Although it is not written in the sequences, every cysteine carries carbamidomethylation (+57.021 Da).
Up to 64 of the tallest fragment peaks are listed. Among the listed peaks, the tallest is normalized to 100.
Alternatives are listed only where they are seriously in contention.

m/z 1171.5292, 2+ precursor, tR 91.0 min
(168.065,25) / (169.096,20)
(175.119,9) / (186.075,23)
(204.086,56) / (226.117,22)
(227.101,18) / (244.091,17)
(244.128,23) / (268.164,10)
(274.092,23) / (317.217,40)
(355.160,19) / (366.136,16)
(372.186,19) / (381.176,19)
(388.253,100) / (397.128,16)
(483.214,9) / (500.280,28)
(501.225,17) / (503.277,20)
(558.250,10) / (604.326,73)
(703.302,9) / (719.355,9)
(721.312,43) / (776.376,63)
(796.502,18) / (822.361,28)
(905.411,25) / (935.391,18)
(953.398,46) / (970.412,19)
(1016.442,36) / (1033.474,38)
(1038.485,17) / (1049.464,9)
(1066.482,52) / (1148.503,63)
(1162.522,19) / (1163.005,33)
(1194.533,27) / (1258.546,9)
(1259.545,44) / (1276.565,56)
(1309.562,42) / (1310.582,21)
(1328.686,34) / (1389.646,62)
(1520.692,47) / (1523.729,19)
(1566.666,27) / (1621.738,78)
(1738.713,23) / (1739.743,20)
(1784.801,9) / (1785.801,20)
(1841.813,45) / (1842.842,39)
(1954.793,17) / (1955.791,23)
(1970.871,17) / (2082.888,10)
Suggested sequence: KDQEGYTMLQDQEGDTDAGLK [0.99]
Formula: C96H152N26O40S; Calculated monoisotopic mass: 2341.0380 Da; Error: +2.5 ppm; Share of listed intensity explained: 76%; Residues the ladder does not order: K1-D2, G19-K21
Peak labels: 388.253 = y4, 1621.738 = y15, 604.326 = y6, 1148.503 = y11, 776.376 = y8, 1389.646 = y13, 1276.565 = y12, 1066.482 = b9, 1520.692 = y14, 953.398 = b8, 1841.813 = y17, 1259.545 = y12-NH3, 721.312 = b6, 1309.562 = b11, 317.217 = y3, 1033.474 = y10, 1016.442 = y10-NH3, 1163.005 = parent-NH3++, 822.361 = b7, 1566.666 = b13, 1194.533 = b10, 905.411 = y9, 244.128 = b2, 1955.791 = b17 13C, 1738.713 = b15, 226.117 = b2-H2O, 503.277 = y5, 355.160 = b3-NH3, 372.186 = b3, 1162.522 = parent-H2O++, 227.101 = b2-NH3, 935.391 = b8-H2O, 244.091 = internal DQ, 501.225 = b4, 1970.871 = y18, 1038.485 = a9, 1954.793 = b17, 558.250 = b5, 1049.464 = b9-NH3, 1784.801 = y16, 719.355 = y7, 483.214 = b4-H2O, 1258.546 = y12-H2O, 703.302 = b6-H2O

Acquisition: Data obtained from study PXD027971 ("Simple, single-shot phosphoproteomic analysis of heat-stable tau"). Organisms in this study: Macaca mulatta and Rattus norvegicus. The sample: material: dorsolateral prefrontal cortex; time: 19.5 years of age; age group: aged, low tau phosphorylation; extract: heat-stable fraction, TiO2 phosphopeptide enrichment. Digestion of the proteins employed trypsin. Source instrument: Q Exactive.